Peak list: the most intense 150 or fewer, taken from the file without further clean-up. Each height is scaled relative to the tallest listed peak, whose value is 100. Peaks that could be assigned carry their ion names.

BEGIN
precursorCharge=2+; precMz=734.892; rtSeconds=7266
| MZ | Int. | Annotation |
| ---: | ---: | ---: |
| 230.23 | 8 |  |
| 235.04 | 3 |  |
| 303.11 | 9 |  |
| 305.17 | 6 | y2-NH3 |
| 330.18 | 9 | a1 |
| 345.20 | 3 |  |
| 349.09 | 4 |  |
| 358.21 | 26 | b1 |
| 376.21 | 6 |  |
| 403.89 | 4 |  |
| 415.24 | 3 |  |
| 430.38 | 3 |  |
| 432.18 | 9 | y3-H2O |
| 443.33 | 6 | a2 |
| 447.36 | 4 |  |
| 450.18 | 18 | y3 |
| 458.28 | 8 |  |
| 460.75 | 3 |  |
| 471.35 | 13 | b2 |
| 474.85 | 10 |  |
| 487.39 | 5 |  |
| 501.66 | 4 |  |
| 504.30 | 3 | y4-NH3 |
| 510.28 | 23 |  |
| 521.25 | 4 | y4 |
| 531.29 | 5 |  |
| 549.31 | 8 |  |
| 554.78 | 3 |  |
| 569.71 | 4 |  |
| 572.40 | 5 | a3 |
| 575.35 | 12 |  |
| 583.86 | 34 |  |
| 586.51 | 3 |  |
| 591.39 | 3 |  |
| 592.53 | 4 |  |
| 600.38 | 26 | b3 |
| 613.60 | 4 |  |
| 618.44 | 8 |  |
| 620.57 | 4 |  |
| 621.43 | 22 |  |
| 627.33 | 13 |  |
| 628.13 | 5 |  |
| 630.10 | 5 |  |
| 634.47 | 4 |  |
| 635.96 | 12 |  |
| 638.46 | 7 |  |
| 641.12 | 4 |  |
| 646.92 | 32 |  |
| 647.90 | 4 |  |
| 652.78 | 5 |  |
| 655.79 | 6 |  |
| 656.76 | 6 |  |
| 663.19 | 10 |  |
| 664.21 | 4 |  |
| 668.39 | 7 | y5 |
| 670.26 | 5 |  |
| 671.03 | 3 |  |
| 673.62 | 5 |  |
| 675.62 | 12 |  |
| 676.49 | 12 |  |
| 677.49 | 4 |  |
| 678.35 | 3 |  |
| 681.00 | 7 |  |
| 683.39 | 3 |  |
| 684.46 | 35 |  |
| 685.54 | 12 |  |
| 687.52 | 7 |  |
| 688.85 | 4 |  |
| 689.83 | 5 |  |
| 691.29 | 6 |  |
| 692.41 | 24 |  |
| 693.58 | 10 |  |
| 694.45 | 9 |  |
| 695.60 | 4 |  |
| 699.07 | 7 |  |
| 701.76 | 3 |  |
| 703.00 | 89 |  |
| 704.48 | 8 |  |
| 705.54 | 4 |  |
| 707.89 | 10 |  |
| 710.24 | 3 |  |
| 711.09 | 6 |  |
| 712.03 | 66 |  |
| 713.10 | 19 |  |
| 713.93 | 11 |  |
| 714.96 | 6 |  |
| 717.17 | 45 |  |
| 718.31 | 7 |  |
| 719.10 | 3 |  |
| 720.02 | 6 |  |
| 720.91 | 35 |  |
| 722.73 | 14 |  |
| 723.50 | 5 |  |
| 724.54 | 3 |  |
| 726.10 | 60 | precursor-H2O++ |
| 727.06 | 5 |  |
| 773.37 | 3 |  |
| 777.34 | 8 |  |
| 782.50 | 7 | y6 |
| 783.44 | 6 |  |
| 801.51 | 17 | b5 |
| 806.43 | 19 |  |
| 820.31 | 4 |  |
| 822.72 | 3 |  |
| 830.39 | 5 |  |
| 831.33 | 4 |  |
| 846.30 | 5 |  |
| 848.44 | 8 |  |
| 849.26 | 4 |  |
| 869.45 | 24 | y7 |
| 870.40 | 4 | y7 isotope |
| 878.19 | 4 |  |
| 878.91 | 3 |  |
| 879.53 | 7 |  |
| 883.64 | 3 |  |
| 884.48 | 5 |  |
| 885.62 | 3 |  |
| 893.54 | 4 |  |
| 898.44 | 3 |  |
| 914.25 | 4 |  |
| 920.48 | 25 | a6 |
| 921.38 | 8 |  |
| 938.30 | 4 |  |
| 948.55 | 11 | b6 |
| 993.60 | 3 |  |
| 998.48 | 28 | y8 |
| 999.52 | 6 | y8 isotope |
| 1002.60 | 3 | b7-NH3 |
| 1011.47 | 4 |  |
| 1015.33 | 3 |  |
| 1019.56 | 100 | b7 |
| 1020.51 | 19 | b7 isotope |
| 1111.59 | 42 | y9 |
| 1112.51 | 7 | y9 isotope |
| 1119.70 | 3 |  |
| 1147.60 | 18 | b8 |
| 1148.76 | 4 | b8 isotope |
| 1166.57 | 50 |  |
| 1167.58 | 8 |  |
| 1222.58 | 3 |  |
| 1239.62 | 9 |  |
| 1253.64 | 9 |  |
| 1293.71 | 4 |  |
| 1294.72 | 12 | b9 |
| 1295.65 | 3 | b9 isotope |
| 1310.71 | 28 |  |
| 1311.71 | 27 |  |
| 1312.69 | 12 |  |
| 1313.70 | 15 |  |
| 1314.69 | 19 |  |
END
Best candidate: (tmt)-QIESNFAQFR
Estimated confidence: almost certain
Modifications: a TMT 6/10/11-plex tag on the N-terminus; Chemical formula: C63[13C]4H102N17[15N]O19; Calculated monoisotopic mass: 1467.7673 Da; Matched intensity: 31%; Protein: Dystrophin (Dmd, P11531); Residues the ladder does not order: none

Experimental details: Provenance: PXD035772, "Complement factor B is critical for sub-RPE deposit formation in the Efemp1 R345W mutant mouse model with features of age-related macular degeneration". Source organism: Mus musculus. Peptides were produced with trypsin as the protease. The instrument in this experiment was Orbitrap Fusion Lumos; ions were fragmented by CID. MS2 resolution: low (0.5 m/z tolerance).